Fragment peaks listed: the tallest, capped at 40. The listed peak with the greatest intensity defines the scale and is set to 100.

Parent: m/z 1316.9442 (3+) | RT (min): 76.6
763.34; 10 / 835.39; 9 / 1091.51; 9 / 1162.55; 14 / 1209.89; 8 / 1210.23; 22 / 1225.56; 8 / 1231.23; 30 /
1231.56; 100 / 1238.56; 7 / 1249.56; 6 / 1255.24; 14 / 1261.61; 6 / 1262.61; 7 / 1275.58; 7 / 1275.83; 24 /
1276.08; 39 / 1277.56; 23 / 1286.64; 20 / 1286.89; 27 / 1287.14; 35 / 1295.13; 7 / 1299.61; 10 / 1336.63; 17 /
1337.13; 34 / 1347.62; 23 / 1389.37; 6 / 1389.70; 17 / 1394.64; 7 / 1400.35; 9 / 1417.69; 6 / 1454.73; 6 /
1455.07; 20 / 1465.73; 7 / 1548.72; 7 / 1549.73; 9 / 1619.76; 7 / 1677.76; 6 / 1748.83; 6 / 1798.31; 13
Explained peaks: -
Peptide matches: none found
Observed mass: 3947.811 Da

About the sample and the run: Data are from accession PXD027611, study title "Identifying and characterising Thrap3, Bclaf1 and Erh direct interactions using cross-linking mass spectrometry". Sample species: Mus musculus. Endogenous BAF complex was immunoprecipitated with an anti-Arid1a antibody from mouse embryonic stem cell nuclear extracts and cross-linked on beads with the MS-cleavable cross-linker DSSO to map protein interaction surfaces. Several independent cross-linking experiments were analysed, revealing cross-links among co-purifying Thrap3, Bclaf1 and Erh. Experimental condition: strain: mouse embryonic stem cells; material: nuclear extract; treatment: DSSO cross-linking; extract: anti-ARID1A immunoprecipitation, high-pH reversed-phase fractionated. Cleaved with trypsin. How were the spectra acquired? On Orbitrap Fusion Lumos, using CID.